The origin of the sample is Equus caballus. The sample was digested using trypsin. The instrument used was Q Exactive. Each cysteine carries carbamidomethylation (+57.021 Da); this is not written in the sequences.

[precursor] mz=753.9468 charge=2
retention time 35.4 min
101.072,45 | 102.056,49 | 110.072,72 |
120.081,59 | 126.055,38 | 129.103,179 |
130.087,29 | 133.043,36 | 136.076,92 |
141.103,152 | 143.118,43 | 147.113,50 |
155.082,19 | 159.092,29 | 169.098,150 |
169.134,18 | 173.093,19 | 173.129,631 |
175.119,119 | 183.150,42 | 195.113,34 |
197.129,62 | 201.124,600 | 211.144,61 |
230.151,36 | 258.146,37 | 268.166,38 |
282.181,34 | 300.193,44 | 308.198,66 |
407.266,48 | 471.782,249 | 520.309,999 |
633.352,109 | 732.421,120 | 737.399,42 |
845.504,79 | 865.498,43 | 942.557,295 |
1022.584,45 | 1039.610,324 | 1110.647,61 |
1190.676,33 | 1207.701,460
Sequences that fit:
1) SIVPAPPLVACVKR | high
Modifications: only the fixed ones
Elemental formula: C68H119N19O17S
Calculated monoisotopic mass: 1505.8752 Da
Precursor mass error: +2.5 ppm
Share of listed intensity explained: 85%
Bonds covered: 9 of 13
Neutral mass: 1505.879 Da
Assigned peaks: immonium C(cam) (133.04), int PA-CO (141.10), int PA (169.10), int VP-CO (169.13), a2 (173.13), y1 (175.12), int PL-CO (183.15), int PP (195.11), int VP (197.13), b2 (201.12), int PL (211.14), int VPA (268.17), b3-H2O (282.18), b3 (300.19), int PPL (308.20), int PPLV (407.27), y8++ (471.78), y9++ (520.31), y5 (633.35), y6 (732.42), y7 (845.50), y8 (942.56), y9-NH3 (1022.58), y9 (1039.61), y10 (1110.65), y11-NH3 (1190.68), y11 (1207.70)